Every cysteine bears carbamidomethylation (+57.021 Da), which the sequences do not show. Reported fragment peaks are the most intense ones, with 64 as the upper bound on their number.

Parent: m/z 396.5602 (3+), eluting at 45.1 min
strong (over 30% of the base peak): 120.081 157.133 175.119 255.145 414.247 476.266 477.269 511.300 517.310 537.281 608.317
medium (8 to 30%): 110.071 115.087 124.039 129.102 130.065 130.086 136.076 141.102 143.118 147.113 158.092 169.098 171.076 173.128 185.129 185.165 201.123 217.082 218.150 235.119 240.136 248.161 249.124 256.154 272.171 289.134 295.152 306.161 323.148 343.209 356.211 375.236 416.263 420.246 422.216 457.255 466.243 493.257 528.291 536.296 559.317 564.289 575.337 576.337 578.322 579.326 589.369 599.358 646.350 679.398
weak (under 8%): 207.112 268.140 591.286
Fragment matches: 110.07 imm H, 158.09 a3, 175.12 y1, 240.14 PAA internal, 255.15 y2-NH3, 256.15 y5++, 272.17 y2, 295.15 a4, 323.15 b4, 343.21 y3, 414.25 y4, 422.22 b5, 493.26 b6, 511.30 y5, 536.30 a7, 564.29 b7
Candidate: AGGHVAALPAAPR
Posterior probability: 99%
PTMs: none | Chemical formula: C52H86N18O14 | Calculated monoisotopic mass: 1186.6571 Da | Precursor mass error: +1.4 ppm | Taxon: Mycobacterium tuberculosis | Neutral mass: 1186.659 Da

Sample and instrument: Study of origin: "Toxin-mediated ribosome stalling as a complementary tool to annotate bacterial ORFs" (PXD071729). Species sampled: Mycobacterium tuberculosis H37Rv. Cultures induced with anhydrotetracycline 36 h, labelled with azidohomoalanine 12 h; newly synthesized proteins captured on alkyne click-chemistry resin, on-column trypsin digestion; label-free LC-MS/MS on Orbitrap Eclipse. Proteins were cut into peptides with trypsin. Spectra from Orbitrap Eclipse.